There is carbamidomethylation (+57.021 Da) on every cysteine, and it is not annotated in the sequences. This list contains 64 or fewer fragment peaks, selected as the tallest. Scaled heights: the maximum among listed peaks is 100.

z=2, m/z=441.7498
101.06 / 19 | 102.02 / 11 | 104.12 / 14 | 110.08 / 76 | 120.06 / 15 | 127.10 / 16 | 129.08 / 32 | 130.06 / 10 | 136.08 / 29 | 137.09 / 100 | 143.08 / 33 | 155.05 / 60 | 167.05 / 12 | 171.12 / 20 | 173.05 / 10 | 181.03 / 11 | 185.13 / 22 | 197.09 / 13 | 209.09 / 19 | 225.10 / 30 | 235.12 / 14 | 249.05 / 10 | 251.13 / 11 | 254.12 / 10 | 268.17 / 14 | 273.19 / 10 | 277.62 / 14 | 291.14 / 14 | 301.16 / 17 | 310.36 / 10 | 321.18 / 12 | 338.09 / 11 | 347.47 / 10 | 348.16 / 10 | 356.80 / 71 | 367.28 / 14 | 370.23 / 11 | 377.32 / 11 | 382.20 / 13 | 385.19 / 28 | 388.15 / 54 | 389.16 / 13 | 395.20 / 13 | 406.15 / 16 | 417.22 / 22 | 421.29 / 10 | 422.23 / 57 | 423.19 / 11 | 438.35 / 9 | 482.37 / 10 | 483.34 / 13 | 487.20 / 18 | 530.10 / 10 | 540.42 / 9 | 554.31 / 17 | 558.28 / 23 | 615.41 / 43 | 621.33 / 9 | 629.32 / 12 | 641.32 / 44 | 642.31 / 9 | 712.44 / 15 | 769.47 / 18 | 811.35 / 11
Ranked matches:
#1 AGLSHYVK(+8.01), very high
Molecular formula: C34[13C]6H63N9[15N]2O11
Calculated monoisotopic mass: 881.4851 Da
Precursor mass error: -0.0 ppm
Bond coverage: 7 of 7
Species: Homo sapiens
Fragment assignments: y(1) 155.05, y(2) 254.12, y(3) 417.22, y(4) 554.31, y(4)(2+) 277.62, y(5) 641.32, y(5)(2+) 321.18, y(7) 811.35, b(2) 129.08, b(6) 629.32, y(1)-H2O 137.09, a(2) 101.06, imm H 110.08, imm Y 136.08, y(5) isotope 642.31

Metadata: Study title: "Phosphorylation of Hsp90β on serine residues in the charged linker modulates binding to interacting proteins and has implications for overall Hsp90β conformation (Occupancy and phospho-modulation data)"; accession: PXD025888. Taxon: Homo sapiens. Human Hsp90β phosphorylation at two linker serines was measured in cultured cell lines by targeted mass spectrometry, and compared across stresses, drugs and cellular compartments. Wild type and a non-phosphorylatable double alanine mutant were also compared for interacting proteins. Data acquired on Orbitrap Fusion. Expect fragment mass errors of up to 0.5 m/z.